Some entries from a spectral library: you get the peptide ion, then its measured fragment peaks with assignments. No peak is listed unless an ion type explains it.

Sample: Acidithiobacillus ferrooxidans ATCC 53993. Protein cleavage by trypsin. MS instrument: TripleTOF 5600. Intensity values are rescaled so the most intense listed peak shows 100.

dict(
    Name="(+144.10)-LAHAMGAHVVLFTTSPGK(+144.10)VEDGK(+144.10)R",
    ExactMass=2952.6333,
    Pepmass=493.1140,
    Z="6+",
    mz_values=[110.07, 120.08, 175.12, 185.09, 258.19, 329.23, 330.23, 438.29, 466.29, 487.31, 504.34, 509.33, 537.33, 619.36, 668.37, 725.39, 748.40, 768.43, 770.42, 796.42, 847.48, 905.49, 933.48, 1273.74, 1360.76],
    intensity_values=[100, 51, 10, 8, 13, 17, 18, 43, 21, 12, 54, 12, 55, 10, 15, 28, 8, 17, 17, 65, 13, 30, 27, 17, 10],
    ann=["immonium H", "immonium F", "y1", "SP internal", "b1", "b2", "GK(+144.10) internal", "a3", "b3", "y3-NH3", "y3", "a4", "b4", "y4", "b5", "b6", "y5", "a7", "PGK(+144.10)VED internal", "b7", "y6", "a8", "b8", "y9", "y10"]
)
Reliability: 99%

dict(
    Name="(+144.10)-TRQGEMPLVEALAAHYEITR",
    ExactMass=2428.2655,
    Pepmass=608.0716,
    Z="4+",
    mz_values=[110.07, 145.11, 175.12, 301.13, 402.25, 518.29, 681.35, 688.38, 699.35, 716.38, 818.41, 819.42, 830.40, 847.42, 889.45, 944.46, 960.48, 1029.56, 1057.55, 1073.56, 1144.60, 1156.62, 1273.66, 1285.66, 1356.69],
    intensity_values=[29, 19, 19, 14, 15, 22, 70, 32, 22, 67, 21, 43, 13, 100, 32, 37, 38, 31, 31, 16, 14, 19, 14, 42, 20],
    ann=["immonium H", "cleaved tag", "y1", "HY internal", "b2", "y4", "y5", "a5", "b5-NH3", "b5", "y6", "a6", "b6-NH3", "b6", "y7", "b7", "y8", "a8", "b8", "y9", "y10", "b9", "y11", "b10", "b11"]
)
Reliability: 99%

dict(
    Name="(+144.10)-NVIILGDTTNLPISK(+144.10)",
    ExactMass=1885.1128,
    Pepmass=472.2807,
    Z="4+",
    mz_values=[216.10, 231.16, 259.15, 291.21, 330.22, 358.22, 360.23, 378.24, 443.31, 491.33, 584.39, 586.33, 588.38, 697.46],
    intensity_values=[5, 9, 66, 28, 32, 100, 7, 88, 17, 23, 29, 10, 54, 6],
    ann=["TN internal", "a1", "b1", "y1", "a2", "b2", "y2-H2O", "y2", "a3", "y3", "b4", "y10-H2O^2", "y4", "b5"]
)
Reliability: 99%